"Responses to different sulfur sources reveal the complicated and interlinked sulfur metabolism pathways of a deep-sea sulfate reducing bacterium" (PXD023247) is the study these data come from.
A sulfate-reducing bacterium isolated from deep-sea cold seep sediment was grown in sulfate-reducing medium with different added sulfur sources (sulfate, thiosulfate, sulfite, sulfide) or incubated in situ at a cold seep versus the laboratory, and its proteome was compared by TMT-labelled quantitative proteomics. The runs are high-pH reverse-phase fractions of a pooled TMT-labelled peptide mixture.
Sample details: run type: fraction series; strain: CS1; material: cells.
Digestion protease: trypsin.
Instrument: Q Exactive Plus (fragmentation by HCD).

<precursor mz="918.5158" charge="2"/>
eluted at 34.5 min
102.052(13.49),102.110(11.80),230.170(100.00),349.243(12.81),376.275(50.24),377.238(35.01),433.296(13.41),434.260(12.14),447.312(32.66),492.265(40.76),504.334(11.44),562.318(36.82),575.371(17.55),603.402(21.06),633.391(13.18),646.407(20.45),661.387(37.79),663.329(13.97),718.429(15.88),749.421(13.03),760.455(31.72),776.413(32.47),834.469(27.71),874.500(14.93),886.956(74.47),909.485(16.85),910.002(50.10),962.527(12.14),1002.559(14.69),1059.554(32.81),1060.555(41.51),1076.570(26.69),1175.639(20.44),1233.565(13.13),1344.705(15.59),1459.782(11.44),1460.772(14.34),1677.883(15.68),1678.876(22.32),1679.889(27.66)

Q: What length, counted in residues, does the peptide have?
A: Residues: 13.

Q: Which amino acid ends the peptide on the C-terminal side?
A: Residue: lysine (K).

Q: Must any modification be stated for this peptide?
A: Yep: a TMT 6/10/11-plex tag on the N-terminus and a TMT 6/10/11-plex tag on K13.

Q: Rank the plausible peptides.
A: [+229.1629]-FGQVVNQGMAQAK[+229.1629] (99%)

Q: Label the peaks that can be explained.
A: y1 +K[+229.1629] (376.275), y2 +A (447.312), y3 +Q (575.371), y4 +A (646.407), y6 +GM (834.469), y7 +Q (962.527), y8 +N (1076.570), y9 +V (1175.639), y12 +GQV (1459.782), b1 +[+229.1629]-F (377.238), b2 +G (434.260), b3 +Q (562.318), b4 +V (661.387), b5 +V (760.455), b6 +N (874.500), b7 +Q (1002.559), a1 (349.243), a4 (633.391), precursor-NH3++ (910.002), tag ion (230.170)
Probably mixed in: [+229.1629]-FDGGGIPEDDVAGK[+229.1629]/2 at m/z 917.98, with y2 (433.296), b2 (492.265), y3 (504.334), y4 (603.402), b5 (663.329), y5 (718.429), b6 (776.413), y8 (1059.554)